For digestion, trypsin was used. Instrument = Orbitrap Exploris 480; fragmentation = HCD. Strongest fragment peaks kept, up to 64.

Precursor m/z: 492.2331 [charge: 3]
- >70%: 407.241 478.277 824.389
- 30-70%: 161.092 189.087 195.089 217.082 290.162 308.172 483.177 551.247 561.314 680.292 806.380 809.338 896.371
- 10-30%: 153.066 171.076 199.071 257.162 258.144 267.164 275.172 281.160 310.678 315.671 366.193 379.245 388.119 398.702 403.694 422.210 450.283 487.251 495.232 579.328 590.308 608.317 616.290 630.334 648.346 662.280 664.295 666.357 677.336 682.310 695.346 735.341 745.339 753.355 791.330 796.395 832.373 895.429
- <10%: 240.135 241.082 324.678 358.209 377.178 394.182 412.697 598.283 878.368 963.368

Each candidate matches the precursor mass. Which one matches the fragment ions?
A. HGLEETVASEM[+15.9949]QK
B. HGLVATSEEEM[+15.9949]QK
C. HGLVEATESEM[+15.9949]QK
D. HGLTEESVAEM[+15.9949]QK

B = HGLVATSEEEM[+15.9949]QK.

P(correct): 0.99
Identified fragments: b4 (407.24), b5 (478.28), internal-TS-CO (161.09), b3 (308.17), y5 (680.29), b2 (195.09), b6-H2O (561.31), y4 (551.25), internal-SE (217.08), internal-TS (189.09), b6^2 (290.16), y6 (809.34), y7 (896.37), y3 (422.21), y5-CH4SO (616.29), y2-NH3 (258.14), b7-H2O (648.35), y7-CH4SO (832.37), internal-SE-H2O (199.07), a5 (450.28), b6 (579.33), y5-H2O (662.28), y6-CH4SO (745.34), internal-TS-H2O (171.08), y4-CH4SO (487.25), a4 (379.25), y2-H2O (257.16), b6-H2O^2 (281.16), y2 (275.17), y6-H2O (791.33), b7 (666.36), b7-H2O^2 (324.68), y3-CH4SO (358.21), y7-H2O (878.37)